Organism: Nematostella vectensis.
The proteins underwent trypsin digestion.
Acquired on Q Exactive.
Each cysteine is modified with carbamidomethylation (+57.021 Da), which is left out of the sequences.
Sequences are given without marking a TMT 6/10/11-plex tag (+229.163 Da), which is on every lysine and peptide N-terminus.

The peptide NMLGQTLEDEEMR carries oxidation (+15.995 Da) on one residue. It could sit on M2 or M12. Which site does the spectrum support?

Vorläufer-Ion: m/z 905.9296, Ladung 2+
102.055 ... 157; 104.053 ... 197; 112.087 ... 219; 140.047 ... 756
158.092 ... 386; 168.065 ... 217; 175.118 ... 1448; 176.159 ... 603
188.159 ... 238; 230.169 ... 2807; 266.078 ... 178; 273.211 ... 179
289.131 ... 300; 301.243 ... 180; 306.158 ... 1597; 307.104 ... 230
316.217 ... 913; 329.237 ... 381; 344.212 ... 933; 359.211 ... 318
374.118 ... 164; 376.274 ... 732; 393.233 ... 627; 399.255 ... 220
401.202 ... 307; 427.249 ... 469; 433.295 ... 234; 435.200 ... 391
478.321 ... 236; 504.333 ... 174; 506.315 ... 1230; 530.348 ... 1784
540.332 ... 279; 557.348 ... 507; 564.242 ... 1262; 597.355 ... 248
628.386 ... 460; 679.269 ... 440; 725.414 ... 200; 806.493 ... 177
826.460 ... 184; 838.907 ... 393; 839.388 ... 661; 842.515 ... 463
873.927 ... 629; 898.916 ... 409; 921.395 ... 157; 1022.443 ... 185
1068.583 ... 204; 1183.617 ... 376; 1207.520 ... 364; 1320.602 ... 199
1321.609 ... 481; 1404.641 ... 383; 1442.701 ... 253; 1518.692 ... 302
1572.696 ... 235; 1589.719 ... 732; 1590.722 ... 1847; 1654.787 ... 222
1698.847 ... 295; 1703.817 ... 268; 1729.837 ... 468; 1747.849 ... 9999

It is on M2, making the peptide NM[Oxidation]LGQTLEDEEMR. Localization to M2 is in line with y2 at 306.158, y4 at 564.242 and y5 at 679.269; localization to M12 is not.

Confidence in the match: 99%
Peak labels: 175.118 [y1], 306.158 [y2], 435.200 [y3], 564.242 [y4], 679.269 [y5], 921.395 [y7], 1022.443 [y8], 1207.520 [y10], 1320.602 [y11], 344.212 [b1], 158.092 [y1-NH3], 289.131 [y2-NH3], 427.249 [b2-CH4SO], 540.332 [b3-CH4SO], 597.355 [b4-CH4SO], 725.414 [b5-CH4SO], 826.460 [b6-CH4SO], 1068.583 [b8-CH4SO], 1183.617 [b9-CH4SO], 316.217 [a1], 873.927 [p-CH4SO^2+], 374.118 [int EDE], 102.055 [Imm-E], 104.053 [Imm-M], 112.087 [Imm-R-NH3], 230.169 [cleaved tag]